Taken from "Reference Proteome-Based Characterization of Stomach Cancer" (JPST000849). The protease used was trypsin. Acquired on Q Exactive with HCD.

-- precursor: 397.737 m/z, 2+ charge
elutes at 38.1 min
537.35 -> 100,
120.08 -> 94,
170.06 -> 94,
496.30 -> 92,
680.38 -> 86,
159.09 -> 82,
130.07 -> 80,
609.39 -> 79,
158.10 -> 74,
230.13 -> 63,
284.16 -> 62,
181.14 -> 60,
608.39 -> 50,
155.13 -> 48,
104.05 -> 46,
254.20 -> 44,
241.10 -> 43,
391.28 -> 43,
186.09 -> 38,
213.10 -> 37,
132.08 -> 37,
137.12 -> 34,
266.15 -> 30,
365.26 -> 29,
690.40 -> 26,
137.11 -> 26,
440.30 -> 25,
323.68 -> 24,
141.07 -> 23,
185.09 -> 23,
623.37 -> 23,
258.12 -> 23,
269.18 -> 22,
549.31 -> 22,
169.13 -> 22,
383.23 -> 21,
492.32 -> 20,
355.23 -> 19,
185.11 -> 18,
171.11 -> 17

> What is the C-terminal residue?
That is lysine (K).

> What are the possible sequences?
1) WAPSVVK[+8.0142] (99%)

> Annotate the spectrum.
155.13 y1; 254.20 y2; 440.30 y4; 537.35 y5; 269.18 y5(2+); 608.39 y6; 258.12 b2; 137.12 y1-H2O; 230.13 a2; 266.15 internal PSV-H2O; 284.16 internal PSV; 383.23 internal PSVV; 159.09 W immonium

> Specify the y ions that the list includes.
y1, y2, y4, y5 and y6.